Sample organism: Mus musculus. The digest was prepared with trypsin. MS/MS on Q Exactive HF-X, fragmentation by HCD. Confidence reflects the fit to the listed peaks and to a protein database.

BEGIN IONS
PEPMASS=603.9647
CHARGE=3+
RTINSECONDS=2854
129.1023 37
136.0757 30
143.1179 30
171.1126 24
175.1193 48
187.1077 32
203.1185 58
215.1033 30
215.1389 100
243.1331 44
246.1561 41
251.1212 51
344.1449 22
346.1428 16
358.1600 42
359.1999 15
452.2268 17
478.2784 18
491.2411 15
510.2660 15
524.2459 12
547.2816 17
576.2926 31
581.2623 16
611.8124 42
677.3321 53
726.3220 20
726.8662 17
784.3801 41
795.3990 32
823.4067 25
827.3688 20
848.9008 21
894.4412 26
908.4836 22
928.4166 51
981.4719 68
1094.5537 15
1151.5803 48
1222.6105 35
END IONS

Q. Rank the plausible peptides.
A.
- IEDVMAGLSANKENYR: secure

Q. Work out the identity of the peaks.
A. imm(Y) = 136.0757 | internal-GL-CO = 143.1179 | internal-GL = 171.1126 | y1 = 175.1193 | internal-DV-CO = 187.1077 | internal-DV = 215.1033 | a2 = 215.1389 | b2 = 243.1331 | internal-EDV = 344.1449 | internal-DVM = 346.1428 | b3 = 358.1600 | y3 = 452.2268 | y8++ = 491.2411 | y10++ = 576.2926 | y4 = 581.2623 | y11++ = 611.8124 | y12++ = 677.3321 | y13++ = 726.8662 | y14++ = 784.3801 | y6 = 823.4067 | y15++ = 848.9008 | y7 = 894.4412 | y8 = 981.4719 | y9 = 1094.5537 | y10 = 1151.5803 | y11 = 1222.6105
Likely co-fragmented peptide: FMTTAMYDAR, charge 2, m/z 603.77; its peaks: y2 = 246.1561 | y4 = 524.2459 | y6 = 726.3220 | y7 = 827.3688 | y8 = 928.4166